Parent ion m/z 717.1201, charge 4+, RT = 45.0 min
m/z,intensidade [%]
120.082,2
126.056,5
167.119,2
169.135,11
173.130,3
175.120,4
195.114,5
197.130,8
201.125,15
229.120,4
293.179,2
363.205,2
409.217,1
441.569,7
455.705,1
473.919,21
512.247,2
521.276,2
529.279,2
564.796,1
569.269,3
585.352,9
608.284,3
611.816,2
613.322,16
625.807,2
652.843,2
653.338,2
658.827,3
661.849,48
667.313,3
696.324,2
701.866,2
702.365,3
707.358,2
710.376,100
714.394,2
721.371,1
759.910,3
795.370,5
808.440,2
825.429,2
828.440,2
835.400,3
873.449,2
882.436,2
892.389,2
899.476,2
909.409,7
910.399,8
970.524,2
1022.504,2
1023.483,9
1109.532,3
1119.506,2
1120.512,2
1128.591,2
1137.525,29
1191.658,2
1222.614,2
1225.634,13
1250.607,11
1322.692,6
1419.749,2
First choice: DLSDVHQDLNIPVPPPASAANEPNAKR (confident)
Chemical formula: C123H197N37O42; Theoretical neutral mass: 2864.4417 Da; Mass error: +3.4 ppm; Matched intensity: 90%; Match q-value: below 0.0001; Taxon: Trichoplusia ni; Measured neutral mass: 2864.451 Da
Peaks accounted for:
* 710.376 = y14++
* 661.849 = y13++
* 1137.525 = b10
* 473.919 = y14+++
* 613.322 = y12++
* 201.125 = a2
* 1225.634 = y12
* 169.135 = internal PV-CO
* 1250.607 = b11
* 585.352 = y5
* 1023.483 = b9
* 910.399 = b8
* 197.130 = internal PV
* 441.569 = y13+++
* 1322.692 = y13
* 795.370 = b7
* 195.114 = internal PP
* 229.120 = b2
* 175.120 = y1
* 759.910 = y15++
* 667.313 = b6
* 702.365 = y14-NH3++ isotope
* 1109.532 = a10
* 569.269 = b10++
* 1120.512 = b10-NH3
* 1419.749 = y14
* 167.119 = internal PP-CO
* 701.866 = y14-NH3++
* 625.807 = b11++
* 970.524 = y9
* 899.476 = y8
* 293.179 = y5++
* 828.440 = y7
* 363.205 = internal PPPA
* 512.247 = b9++
* 808.440 = y16++
* 529.279 = y10++
* 1128.591 = y11
* 892.389 = b8-H2O
* 1119.506 = b10-H2O
* 521.276 = internal PPPASA
* 653.338 = y13-NH3++
* 1222.614 = a11
* 652.843 = y13-H2O++
* 714.394 = y6
* 455.705 = b8++
* 564.796 = y11++
* 409.217 = y12+++

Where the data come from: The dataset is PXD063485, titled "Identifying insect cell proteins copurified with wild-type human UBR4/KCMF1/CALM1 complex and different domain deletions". This sample is of Trichoplusia ni origin. The proteins had been digested by trypsin. Tandem mass spectra were obtained on Orbitrap Exploris 480 by means of HCD fragmentation.